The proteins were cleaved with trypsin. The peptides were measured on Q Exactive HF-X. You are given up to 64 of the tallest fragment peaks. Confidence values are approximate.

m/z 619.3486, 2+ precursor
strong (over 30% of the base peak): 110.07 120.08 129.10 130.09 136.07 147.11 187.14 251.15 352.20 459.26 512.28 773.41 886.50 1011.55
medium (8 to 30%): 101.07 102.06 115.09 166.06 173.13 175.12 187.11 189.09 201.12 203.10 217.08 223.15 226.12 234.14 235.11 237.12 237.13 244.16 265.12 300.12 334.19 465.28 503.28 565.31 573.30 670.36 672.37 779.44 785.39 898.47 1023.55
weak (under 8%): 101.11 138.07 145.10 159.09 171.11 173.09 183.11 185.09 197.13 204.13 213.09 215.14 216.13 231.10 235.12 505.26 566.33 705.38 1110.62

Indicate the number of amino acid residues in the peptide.
Length: 11 residues.

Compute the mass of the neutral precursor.
1236.683 Da; that is (m/z − 1.00728) times 2.

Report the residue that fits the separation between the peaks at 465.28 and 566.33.
Gap 101.05: threonine (T), residue mass 101.05.

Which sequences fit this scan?
TIHLTVNPQSK
How sure: very high, 99%
Also possible: nothing close

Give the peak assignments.
147.11 (y1); 234.14 (y2); 459.26 (y4); 573.30 (y5); 672.37 (y6); 773.41 (y7); 886.50 (y8); 1023.55 (y9); 512.28 (y9^2+); 215.14 (b2); 352.20 (b3); 465.28 (b4); 566.33 (b5); 779.44 (b7); 129.10 (y1-18); 130.09 (y1-17); 216.13 (y2-18); 503.28 (y9-18^2+); 197.13 (b2-18); 334.19 (b3-18); 187.14 (a2); 173.13 (internal TV-28); 183.11 (internal TV-18); 201.12 (internal TV); 223.15 (internal IH-28); 226.12 (internal PQ); 251.15 (internal IH); 101.07 (imm Q); 101.11 (imm K); 110.07 (imm H)

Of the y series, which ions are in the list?
y1, y2, y4, y5, y6, y7, y8 and y9.

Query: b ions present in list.
b2, b3, b4, b5 and b7.

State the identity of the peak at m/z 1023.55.
The ion y9 gives the peak at m/z 1023.55; it corresponds to the last 9 residues (HLTVNPQSK), charge 1+.